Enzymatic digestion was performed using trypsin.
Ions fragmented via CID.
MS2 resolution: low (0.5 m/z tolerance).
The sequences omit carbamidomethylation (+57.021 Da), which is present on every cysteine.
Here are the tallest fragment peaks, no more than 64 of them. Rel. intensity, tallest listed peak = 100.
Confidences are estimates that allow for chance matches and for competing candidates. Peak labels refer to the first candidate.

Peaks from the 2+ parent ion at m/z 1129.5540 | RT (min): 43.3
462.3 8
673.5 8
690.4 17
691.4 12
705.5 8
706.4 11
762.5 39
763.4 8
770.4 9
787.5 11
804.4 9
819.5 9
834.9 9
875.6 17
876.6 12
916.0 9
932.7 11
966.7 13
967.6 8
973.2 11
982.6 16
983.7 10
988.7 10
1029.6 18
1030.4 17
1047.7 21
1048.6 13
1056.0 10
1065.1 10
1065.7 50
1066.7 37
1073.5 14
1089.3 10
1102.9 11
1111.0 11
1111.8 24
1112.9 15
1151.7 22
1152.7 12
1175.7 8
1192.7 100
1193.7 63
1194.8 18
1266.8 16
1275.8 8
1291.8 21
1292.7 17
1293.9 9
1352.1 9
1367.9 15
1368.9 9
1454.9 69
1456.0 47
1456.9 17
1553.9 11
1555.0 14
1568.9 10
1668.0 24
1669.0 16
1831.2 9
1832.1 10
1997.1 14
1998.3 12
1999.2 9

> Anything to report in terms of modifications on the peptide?
No, none to report.

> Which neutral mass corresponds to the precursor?
Take the m/z, subtract 1.00728, multiply what remains by 2, and you get 2257.093 Da.

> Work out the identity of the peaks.
| m/z | ion |
|---|---|
| 1454.9 | y13 |
| 1456.0 | y13 isotope |
| 762.5 | y7 |
| 1668.0 | y15 |
| 1151.7 | y10 |
| 1029.6 | y18++ |
| 875.6 | y8 |
| 1669.0 | y15 isotope |
| 1266.8 | y11 |
| 1367.9 | y12 |
| 1997.1 | a18 |
| 1152.7 | y10 isotope |
| 1553.9 | y14 or b14 |
| 787.5 | b7-NH3 |
| 988.7 | y9 |
| 1368.9 | y12 isotope |
| 804.4 | b7 |
| 705.5 | y6 or b6 |
| 763.4 | y7 isotope |
| 462.3 | y4 |

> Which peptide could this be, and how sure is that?
LSNLYNVSTDYLLGKDEVSK (90%)

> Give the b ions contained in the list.
b7.